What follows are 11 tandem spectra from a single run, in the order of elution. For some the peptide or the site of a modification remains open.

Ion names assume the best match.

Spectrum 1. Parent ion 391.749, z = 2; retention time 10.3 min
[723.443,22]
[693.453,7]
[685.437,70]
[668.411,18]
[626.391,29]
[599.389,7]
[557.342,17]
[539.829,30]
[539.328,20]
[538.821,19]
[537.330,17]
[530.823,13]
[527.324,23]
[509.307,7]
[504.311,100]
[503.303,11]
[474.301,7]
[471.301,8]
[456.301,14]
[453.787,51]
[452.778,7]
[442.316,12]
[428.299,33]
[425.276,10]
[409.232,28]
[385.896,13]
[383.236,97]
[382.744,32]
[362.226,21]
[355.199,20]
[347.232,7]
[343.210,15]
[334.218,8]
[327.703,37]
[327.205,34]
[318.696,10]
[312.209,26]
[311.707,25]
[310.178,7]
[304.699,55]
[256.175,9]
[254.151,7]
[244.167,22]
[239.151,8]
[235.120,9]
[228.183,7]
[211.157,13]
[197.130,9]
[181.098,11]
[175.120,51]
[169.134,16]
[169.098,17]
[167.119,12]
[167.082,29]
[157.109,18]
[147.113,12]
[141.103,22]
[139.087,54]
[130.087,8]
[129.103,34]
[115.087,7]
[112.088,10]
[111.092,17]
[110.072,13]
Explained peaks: none
Matches: no peptide assigned
Observed mass: 781.483 Da

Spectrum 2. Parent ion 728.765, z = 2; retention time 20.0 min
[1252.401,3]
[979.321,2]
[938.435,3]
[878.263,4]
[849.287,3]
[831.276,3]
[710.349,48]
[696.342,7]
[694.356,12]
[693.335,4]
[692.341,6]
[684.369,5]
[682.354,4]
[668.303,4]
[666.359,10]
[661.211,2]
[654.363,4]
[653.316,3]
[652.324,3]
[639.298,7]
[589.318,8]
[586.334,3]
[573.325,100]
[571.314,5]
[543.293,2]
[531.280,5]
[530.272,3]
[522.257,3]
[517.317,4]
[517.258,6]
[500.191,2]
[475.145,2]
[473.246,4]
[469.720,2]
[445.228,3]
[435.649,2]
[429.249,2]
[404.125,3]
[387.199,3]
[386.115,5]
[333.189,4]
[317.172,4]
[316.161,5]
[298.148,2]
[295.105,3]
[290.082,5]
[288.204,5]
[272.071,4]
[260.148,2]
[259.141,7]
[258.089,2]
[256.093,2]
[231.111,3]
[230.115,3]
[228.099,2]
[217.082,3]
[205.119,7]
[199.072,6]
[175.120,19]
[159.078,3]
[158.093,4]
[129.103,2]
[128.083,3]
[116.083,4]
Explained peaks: {"y2": 205.12, "b2-H2O": 272.07, "b2": 290.08, "b3-H2O": 386.12, "b3": 404.13, "b5": 661.21, "b7": 878.26, "b11": 1252.40}
Matches:
1) EC(+57.02)NPC(+57.02)GC(+57.02)TGSEVS (prob. 90%)
Elemental formula: C53H85N17O25S3; Calculated monoisotopic mass: 1455.5065 Da; Observed mass: 1455.515 Da

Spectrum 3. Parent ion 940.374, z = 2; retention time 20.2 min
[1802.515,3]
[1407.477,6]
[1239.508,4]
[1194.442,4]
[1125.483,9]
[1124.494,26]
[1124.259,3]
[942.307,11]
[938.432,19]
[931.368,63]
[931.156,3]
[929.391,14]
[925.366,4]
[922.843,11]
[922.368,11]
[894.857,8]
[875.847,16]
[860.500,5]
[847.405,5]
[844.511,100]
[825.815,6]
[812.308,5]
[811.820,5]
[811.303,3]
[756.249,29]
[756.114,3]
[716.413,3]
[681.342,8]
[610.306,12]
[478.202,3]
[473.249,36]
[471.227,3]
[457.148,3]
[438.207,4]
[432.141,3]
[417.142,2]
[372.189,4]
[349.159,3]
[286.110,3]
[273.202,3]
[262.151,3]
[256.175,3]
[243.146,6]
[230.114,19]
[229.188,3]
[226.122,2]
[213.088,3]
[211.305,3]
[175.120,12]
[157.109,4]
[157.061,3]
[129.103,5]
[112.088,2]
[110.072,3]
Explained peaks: {"imm(H)": 110.07, "imm(R-NH3)": 112.09, "y1-H2O": 157.11, "y1": 175.12, "y2": 262.15, "int HPN": 349.16, "y4": 473.25, "y5": 610.31, "y6": 681.34, "b6": 756.25, "prec-H2O²⁺": 931.37, "y8": 938.43, "b8": 942.31, "y10": 1124.49, "y11": 1239.51, "b12": 1407.48}
Matches:
1) EWSSEDGEPC(+57.02)AHPNSR plus a sodium ion in place of a proton (+21.982 Da), site not determined (prob. 90%)
Protein's organism: Homo sapiens; Observed mass: 1878.733 Da

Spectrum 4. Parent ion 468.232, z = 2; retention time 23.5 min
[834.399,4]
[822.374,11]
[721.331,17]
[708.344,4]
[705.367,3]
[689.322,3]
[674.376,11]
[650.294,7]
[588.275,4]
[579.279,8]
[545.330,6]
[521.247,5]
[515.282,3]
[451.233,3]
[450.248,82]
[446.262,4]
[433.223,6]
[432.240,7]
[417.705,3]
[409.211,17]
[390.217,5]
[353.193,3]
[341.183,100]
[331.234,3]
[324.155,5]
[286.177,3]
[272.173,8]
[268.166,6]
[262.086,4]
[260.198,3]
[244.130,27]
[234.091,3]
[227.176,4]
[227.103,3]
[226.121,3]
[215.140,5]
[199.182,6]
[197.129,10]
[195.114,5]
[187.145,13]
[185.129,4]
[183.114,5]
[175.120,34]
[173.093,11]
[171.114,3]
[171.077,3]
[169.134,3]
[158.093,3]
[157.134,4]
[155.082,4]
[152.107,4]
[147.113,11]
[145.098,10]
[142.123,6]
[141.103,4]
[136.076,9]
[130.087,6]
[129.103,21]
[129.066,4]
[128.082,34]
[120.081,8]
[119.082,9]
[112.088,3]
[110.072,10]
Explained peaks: {"imm(R-NH3)": 112.09, "y1-NH3": 158.09, "y1": 175.12, "a2": 187.15, "b2-H2O": 197.13, "b2": 215.14, "b3-H2O": 268.17, "b3": 286.18, "y3": 521.25, "y4": 650.29, "y5": 721.33, "y6": 822.37}
Matches:
1) LTAEQW(+31.99)R (prob. 90%)
Elemental formula: C40H62N12O14; Calculated monoisotopic mass: 934.4508 Da; Observed mass: 934.449 Da

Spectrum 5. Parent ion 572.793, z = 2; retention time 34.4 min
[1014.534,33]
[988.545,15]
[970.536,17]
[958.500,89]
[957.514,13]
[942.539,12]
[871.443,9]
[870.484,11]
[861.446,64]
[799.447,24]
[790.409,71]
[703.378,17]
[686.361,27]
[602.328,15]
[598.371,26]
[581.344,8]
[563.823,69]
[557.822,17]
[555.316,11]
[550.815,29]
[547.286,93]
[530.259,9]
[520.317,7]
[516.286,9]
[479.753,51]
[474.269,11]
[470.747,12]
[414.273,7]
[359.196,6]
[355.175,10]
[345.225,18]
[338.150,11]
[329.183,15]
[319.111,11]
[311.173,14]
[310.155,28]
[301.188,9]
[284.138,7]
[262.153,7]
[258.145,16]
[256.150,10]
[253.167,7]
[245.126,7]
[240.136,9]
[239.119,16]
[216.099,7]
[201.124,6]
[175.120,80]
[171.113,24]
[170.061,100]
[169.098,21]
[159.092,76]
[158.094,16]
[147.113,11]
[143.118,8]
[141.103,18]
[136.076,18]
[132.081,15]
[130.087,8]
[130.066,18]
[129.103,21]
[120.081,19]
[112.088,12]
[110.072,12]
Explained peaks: {"imm(R-NH3)": 112.09, "y1-NH3": 158.09, "imm(W)": 159.09, "y1": 175.12, "b2": 284.14, "y3": 345.23, "b3": 355.18, "y9-H2O²⁺": 470.75, "y4": 474.27, "y9²⁺": 479.75, "y5": 602.33, "y6": 703.38, "y7": 790.41, "y8": 861.45, "y9": 958.50}
Matches:
1) WPASTQEGLR (prob. 99%)
Elemental formula: C50H77N15O16; Calculated monoisotopic mass: 1143.5673 Da; Protein's organism: Homo sapiens; Observed mass: 1143.571 Da

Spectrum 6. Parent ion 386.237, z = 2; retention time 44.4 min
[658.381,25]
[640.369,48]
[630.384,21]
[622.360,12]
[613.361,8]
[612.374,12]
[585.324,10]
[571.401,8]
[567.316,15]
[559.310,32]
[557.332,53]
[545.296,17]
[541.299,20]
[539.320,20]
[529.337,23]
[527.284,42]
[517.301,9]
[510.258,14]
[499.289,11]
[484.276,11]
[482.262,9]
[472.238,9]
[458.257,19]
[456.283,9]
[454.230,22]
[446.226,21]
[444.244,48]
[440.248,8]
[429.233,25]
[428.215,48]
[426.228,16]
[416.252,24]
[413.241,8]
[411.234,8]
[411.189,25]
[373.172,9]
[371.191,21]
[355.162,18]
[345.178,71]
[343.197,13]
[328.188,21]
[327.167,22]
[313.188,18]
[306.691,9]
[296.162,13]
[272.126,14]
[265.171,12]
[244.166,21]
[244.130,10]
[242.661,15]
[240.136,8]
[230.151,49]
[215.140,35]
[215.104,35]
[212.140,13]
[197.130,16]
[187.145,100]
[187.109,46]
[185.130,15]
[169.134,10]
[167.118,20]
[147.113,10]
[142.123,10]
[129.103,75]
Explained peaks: {"y1-H2O": 129.10, "y1": 147.11, "y2-H2O": 212.14, "y2": 230.15, "b4": 429.23, "y4-H2O": 440.25, "y4": 458.26, "y5-H2O": 541.30, "y5": 559.31, "y6-H2O": 640.37, "y6": 658.38}
Matches:
1) LVTDLT(-18.01)K (prob. 85%)
Elemental formula: C35H62N8O11; Calculated monoisotopic mass: 770.4538 Da; Observed mass: 770.459 Da

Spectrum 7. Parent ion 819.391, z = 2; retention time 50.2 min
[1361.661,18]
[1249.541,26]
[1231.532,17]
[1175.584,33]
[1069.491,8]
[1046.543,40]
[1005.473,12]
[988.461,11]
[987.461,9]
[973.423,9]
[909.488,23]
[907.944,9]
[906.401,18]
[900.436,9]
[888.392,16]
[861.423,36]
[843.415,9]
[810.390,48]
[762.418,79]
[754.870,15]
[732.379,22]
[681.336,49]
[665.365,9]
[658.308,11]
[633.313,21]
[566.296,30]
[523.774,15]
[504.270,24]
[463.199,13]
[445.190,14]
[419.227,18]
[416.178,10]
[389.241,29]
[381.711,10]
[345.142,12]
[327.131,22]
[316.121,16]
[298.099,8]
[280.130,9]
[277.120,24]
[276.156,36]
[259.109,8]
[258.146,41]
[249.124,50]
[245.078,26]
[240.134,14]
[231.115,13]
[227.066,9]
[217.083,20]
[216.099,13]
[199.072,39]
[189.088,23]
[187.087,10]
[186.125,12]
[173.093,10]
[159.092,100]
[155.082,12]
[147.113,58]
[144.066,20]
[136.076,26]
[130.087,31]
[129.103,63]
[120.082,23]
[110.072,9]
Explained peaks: {"imm(F)": 120.08, "y1-H2O": 129.10, "y1-NH3": 130.09, "y1": 147.11, "imm(W)": 159.09, "int ED-CO": 217.08, "int ED-H2O": 227.07, "int ED": 245.08, "a2": 249.12, "y2-H2O": 258.15, "b2-H2O": 259.11, "y2": 276.16, "b2": 277.12, "y3": 389.24, "b3-H2O": 445.19, "b3": 463.20, "y4": 504.27, "y8²⁺": 523.77, "y5": 633.31, "y10²⁺": 681.34, "y6": 732.38, "y11²⁺": 754.87, "prec-H2O²⁺": 810.39, "y7-H2O": 843.42, "y7": 861.42, "b6-H2O": 888.39, "b6": 906.40, "b7-H2O": 987.46, "b7-H2O+i": 988.46, "b7": 1005.47, "y8": 1046.54, "y9": 1175.58, "b9-H2O": 1231.53, "b9": 1249.54, "y10": 1361.66}
Matches:
1) EFWEK(+57.02)EVEDIEK (prob. 75%)
Observed mass: 1636.767 Da

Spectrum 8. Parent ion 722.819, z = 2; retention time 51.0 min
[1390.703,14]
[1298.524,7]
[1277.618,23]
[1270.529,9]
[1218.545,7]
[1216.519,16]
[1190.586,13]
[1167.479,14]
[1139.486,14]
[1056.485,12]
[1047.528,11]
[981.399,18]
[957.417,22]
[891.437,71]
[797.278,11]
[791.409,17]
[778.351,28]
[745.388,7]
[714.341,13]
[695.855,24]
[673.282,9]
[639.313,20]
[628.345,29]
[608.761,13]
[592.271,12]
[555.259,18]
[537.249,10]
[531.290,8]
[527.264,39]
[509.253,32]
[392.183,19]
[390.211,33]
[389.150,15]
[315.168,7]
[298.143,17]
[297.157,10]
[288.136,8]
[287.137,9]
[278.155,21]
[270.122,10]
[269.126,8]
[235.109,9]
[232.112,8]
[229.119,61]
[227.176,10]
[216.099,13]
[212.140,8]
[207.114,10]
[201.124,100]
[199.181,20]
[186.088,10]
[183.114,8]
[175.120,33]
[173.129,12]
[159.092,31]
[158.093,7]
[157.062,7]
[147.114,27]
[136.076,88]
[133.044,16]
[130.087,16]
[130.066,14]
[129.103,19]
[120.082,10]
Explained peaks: {"y1-H2O": 129.10, "y1-NH3": 130.09, "imm(C(cam))": 133.04, "y1": 147.11, "imm(W)": 159.09, "a2": 201.12, "b2": 229.12, "y2": 278.16, "b3": 389.15, "y10²⁺": 608.76, "y11²⁺": 673.28, "b7": 797.28, "y8": 957.42, "b9": 981.40, "y9": 1056.49, "a10": 1139.49, "b10": 1167.48, "y10": 1216.52, "a11": 1270.53, "b11": 1298.52}
Matches:
1) VEC(+57.02)VGDDIAWMK + a sodium ion in place of a proton (+21.982 Da) (site open) (prob. 90%)
Protein's organism: Homo sapiens; Observed mass: 1443.623 Da

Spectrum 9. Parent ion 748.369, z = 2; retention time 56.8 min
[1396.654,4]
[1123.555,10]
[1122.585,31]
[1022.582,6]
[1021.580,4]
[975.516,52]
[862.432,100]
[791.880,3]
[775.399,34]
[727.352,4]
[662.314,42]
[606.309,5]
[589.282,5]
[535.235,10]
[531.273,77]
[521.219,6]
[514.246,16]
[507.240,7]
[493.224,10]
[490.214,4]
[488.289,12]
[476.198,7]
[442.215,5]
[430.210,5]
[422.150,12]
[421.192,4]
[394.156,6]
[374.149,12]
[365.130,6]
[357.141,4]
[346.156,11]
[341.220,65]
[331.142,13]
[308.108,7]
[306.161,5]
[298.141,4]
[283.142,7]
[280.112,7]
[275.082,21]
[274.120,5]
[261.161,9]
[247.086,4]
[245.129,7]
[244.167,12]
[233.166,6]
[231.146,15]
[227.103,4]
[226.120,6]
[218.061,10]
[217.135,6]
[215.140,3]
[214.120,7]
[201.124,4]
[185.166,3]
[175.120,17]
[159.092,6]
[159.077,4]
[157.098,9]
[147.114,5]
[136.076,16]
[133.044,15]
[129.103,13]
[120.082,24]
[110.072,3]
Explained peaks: {"imm(F)": 120.08, "a2": 129.10, "imm(C(cam))": 133.04, "y1": 147.11, "b2": 157.10, "b3": 214.12, "int GGC(+57.02)": 275.08, "a4": 346.16, "int GC(+57.02)F": 365.13, "b4": 374.15, "int C(+57.02)FL": 421.19, "int GGC(+57.02)F": 422.15, "a5": 493.22, "b5": 521.22, "y7": 862.43, "y8": 975.52, "y9": 1122.59, "y12": 1396.65}
Matches:
1) VGGC(+57.02)FLN(+0.98)LMPQMK (prob. 70%)
2) VGGC(+57.02)FLNLMPQ(+0.98)MK (prob. 15%)
The fragments leave the site open.
Protein's organism: Homo sapiens; Observed mass: 1494.723 Da

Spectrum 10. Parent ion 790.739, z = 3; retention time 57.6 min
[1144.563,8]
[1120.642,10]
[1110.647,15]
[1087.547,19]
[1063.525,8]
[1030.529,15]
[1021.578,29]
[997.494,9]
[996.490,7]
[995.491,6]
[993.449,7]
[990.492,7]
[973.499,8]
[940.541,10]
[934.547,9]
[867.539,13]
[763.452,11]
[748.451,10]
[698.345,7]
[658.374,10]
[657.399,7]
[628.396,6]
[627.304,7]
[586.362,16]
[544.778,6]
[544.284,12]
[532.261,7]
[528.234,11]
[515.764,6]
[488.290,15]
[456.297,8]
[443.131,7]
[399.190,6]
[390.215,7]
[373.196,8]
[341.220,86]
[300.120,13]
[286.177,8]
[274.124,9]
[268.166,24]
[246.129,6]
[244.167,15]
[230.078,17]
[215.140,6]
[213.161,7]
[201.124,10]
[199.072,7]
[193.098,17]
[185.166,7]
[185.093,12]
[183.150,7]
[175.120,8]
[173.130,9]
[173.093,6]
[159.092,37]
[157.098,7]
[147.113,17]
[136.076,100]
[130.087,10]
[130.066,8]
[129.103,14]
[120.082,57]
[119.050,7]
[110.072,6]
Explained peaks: none
Matches: no confident match
Observed mass: 2369.195 Da

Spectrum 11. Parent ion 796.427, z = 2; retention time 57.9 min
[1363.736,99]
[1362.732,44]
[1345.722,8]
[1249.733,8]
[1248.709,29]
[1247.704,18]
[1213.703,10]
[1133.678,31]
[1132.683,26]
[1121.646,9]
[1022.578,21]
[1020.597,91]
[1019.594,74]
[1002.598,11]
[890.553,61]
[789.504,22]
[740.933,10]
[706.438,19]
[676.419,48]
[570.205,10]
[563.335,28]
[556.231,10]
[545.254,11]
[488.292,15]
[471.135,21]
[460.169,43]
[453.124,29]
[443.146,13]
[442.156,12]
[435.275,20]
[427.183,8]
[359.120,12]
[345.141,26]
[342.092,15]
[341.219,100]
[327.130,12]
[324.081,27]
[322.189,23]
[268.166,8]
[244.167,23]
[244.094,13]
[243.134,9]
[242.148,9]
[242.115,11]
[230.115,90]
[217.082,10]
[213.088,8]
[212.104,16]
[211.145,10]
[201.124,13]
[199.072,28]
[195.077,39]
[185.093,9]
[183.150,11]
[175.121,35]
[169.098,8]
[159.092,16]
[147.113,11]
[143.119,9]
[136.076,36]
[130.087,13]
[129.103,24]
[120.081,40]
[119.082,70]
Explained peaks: none
Matches: no peptide assigned
Observed mass: 1590.839 Da

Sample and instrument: Taxon: Homo sapiens. The proteins underwent trypsin digestion. The peptide ions were fragmented by HCD; the mass spectrometer was Q Exactive.